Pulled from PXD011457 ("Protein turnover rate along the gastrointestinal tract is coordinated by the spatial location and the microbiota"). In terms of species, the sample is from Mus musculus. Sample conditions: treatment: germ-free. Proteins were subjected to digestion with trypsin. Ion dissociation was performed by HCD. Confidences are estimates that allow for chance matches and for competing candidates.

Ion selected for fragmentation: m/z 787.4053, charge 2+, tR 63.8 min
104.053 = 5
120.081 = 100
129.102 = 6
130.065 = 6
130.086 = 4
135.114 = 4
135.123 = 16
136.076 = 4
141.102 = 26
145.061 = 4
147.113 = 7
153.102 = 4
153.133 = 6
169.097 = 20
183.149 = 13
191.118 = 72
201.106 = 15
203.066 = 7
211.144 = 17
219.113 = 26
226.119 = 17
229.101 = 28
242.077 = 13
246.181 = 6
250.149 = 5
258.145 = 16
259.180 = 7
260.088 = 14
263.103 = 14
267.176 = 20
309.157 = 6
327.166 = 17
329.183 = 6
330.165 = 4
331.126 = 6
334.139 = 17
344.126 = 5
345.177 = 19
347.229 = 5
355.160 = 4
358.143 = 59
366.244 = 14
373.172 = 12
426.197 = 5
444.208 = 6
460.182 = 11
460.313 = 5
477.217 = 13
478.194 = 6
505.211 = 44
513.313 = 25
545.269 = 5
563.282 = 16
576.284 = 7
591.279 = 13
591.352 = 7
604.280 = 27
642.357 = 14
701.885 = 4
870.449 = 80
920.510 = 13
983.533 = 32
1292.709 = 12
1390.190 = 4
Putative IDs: {"AFDSGIIPMEFVNK(+6)": 0.99}
Formula: C66[13C]6H110N16O21S; Calculated mass: 1572.7953 Da; Precursor error: +0.4 ppm; Matched intensity: 74%; Bond coverage: 10 of 13; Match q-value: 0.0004; Protein's organism: Mus musculus; Precursor neutral mass: 1572.796 Da; Stretches of unproven order: A1-F2, S4-G5, P8-M9
Fragment assignments: 153.133 (y1) | 267.176 (y2) | 366.244 (y3) | 513.313 (y4) | 642.357 (y5) | 870.449 (y7) | 983.533 (y8) | 219.113 (b2) | 334.139 (b3) | 478.194 (b5) | 591.279 (b6) | 135.123 (y1-H2O) | 250.149 (y2-NH3) | 460.182 (b5-H2O) | 191.118 (a2) | 563.282 (a6) | 145.061 (internal-SG) | 183.149 (internal-IP-CO) | 201.106 (internal-PM-CO) | 203.066 (internal-DS) | 211.144 (internal-IP) | 229.101 (internal-PM) | 242.077 (internal-DSG-H2O) | 258.145 (internal-SGI) | 260.088 (internal-DSG) | 263.103 (internal-FD) | 358.143 (internal-PME) | 373.172 (internal-DSGI) | 505.211 (internal-PMEF) | 604.280 (internal-PMEFV) | 104.053 (imm M) | 120.081 (imm F)